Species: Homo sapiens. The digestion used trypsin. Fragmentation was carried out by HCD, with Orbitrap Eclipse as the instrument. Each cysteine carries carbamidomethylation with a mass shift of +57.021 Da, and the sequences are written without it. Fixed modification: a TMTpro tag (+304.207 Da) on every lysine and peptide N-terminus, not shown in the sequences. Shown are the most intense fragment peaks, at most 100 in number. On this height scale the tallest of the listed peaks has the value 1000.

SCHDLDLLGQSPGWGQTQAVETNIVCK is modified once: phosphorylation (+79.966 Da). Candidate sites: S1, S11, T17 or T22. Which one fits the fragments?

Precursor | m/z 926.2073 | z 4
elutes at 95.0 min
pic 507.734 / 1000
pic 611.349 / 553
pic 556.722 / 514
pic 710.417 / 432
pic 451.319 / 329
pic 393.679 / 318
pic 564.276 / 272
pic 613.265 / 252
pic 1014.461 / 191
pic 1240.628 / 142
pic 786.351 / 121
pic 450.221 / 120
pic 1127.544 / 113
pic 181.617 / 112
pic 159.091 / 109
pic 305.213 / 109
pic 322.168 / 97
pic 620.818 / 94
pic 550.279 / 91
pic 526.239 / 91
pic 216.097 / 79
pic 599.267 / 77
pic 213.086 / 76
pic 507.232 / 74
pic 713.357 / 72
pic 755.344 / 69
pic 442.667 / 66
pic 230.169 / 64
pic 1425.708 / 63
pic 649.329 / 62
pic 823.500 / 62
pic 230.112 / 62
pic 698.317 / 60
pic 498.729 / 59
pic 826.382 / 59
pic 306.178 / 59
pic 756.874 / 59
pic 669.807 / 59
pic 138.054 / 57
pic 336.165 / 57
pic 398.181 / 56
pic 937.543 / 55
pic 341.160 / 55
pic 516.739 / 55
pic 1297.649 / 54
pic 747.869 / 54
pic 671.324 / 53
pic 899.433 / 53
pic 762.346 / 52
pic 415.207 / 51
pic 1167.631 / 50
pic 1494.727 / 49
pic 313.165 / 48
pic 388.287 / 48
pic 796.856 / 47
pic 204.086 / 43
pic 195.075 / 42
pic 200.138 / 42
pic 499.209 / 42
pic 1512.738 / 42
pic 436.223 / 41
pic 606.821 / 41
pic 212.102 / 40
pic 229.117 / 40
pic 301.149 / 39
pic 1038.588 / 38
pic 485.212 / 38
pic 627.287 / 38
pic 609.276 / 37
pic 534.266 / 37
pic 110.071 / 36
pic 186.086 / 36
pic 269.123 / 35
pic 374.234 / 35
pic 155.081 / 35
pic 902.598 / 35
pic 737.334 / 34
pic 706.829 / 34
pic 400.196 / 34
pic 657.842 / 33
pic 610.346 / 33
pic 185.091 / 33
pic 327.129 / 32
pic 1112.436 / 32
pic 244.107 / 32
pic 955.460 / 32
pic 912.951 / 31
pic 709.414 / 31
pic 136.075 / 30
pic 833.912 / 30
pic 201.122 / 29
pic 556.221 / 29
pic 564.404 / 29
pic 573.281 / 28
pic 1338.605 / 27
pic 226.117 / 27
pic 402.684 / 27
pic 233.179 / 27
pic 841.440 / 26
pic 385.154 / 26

Putting the modification on S1 matches b4++ at 442.667, b6++ at 556.722 and b7++ at 613.265; putting it on S11 does not. A fit to b4++ at 442.667, b6++ at 556.722 and b7++ at 613.265 is obtained with S1 and not with T17. b4++ at 442.667, b6++ at 556.722 and b7++ at 613.265 will fit S1 but will not fit T22. The site of modification is S1; the peptide is S(+79.97)CHDLDLLGQSPGWGQTQAVETNIVCK.

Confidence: confident, 99%
Fragment assignments: b6-H3PO4++ 507.734 | y2 611.349 | b6++ 556.722 | y3 710.417 | y1 451.319 | b4-H3PO4++ 393.679 | b7-H3PO4++ 564.276 | b7++ 613.265 | b6-H3PO4 1014.461 | b8-H3PO4 1240.628 | b4-H3PO4 786.351 | b5-H3PO4++ 450.221 | b7-H3PO4 1127.544 | imm W 159.091 | intact tag 305.213 | b8-H3PO4++ 620.818 | int. PGWGQ 526.239 | int. QS 216.097 | b10-H3PO4++ 713.357 | b4++ 442.667 | b10-H3PO4 1425.708 | b9-H3PO4++ 649.329 | y4 823.500 | int. QT 230.112 | b9++ 698.317 | y2++ 306.178 | b11-H3PO4++ 756.874 | b8++ 669.807 | b3-H3PO4++ 336.165 | int. PGWG 398.181 | y5 937.543 | int. PGW 341.160 | b9-H3PO4 1297.649 | b3-H3PO4 671.324 | b5-H3PO4 899.433 | b10++ 762.346 | y7 1167.631 | b11-H2O++ 796.856 | b5++ 499.209 | b11-H3PO4 1512.738 | int. QT-H2O 212.102 | int. DL 229.117 | int. TQA 301.149 | y6 1038.588 | int. PGWGQT 627.287 | b2-H3PO4 534.266 | imm H 110.071 | int. GQ 186.086 | int. PG 155.081 | int. SP 185.091 | b6 1112.436 | int. GW 244.107 | b15-H3PO4++ 955.460 | b13-H3PO4++ 833.912 | int. DL-CO 201.122 | b8 1338.605 | b3++ 385.154